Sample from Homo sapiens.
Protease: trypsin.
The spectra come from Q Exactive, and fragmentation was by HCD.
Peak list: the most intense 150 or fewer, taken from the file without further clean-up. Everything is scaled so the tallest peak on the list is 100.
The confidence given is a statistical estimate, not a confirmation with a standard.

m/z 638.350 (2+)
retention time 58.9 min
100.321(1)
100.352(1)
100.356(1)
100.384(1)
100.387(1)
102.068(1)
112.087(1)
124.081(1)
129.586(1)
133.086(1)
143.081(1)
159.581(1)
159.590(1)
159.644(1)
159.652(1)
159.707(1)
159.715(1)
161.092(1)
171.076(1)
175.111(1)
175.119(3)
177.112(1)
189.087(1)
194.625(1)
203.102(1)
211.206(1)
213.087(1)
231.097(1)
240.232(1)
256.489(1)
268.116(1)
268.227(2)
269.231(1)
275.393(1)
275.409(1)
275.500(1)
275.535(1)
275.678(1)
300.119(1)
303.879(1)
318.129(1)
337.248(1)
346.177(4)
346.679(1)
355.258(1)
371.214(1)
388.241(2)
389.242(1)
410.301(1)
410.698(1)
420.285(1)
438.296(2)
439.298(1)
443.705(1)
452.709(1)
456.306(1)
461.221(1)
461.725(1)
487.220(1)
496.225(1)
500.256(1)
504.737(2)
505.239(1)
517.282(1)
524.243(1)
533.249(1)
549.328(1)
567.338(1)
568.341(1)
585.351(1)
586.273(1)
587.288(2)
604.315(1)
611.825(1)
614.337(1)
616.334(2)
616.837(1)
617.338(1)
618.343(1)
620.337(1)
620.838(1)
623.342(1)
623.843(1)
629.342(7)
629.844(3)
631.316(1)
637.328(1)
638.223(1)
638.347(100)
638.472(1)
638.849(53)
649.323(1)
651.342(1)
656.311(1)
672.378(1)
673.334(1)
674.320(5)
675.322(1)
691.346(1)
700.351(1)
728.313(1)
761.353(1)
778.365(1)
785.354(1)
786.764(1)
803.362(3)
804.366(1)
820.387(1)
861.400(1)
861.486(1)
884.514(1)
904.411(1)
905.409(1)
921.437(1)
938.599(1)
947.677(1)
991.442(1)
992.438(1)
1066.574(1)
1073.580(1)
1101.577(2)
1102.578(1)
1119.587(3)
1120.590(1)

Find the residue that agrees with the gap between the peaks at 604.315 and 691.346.
The gap comes to 87.031. The residue that fits is serine (S), residue mass 87.032.

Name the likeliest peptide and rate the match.
1) (myr)-GSTESSEGRR (90%)

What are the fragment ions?
112.09 immonium R-NH3, 161.09 int ST-CO, 171.08 int ST-H2O, 175.12 y1, 189.09 int ST, 203.10 int TE-CO, 213.09 int TE-H2O, 231.10 int TE, 240.23 a1, 268.23 b1, 269.23 b1+i, 300.12 int STE-H2O, 318.13 int STE, 337.25 b2-H2O, 346.18 y6^2, 346.68 y6^2+i, 355.26 b2, 371.21 y3-NH3, 388.24 y3, 389.24 y3+i, 410.70 y7^2, 438.30 b3-H2O, 439.30 b3-H2O+i, 452.71 y8-NH3^2, 456.31 b3, 461.22 y8^2, 461.73 y8^2+i, 496.23 y9-NH3^2, 500.26 y4-NH3, 504.74 y9^2, 505.24 y9^2+i, 517.28 y4, 567.34 b4-H2O, 568.34 b4-H2O+i, 585.35 b4, 587.29 y5-NH3, 604.32 y5, 629.34 precursor-H2O^2, 629.84 precursor-H2O^2+i, 638.35 precursor^2, 638.85 precursor^2+i, 672.38 b5, 673.33 y6-H2O, 674.32 y6-NH3, 675.32 y6-NH3+i, 691.35 y6, 803.36 y7-NH3, 804.37 y7-NH3+i, 820.39 y7, 904.41 y8-NH3, 905.41 y8-NH3+i, 921.44 y8, 991.44 y9-NH3, 992.44 y9-NH3+i, 1073.58 a9, 1101.58 b9, 1102.58 b9+i

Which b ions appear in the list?
b1, b2, b3, b4, b5 and b9.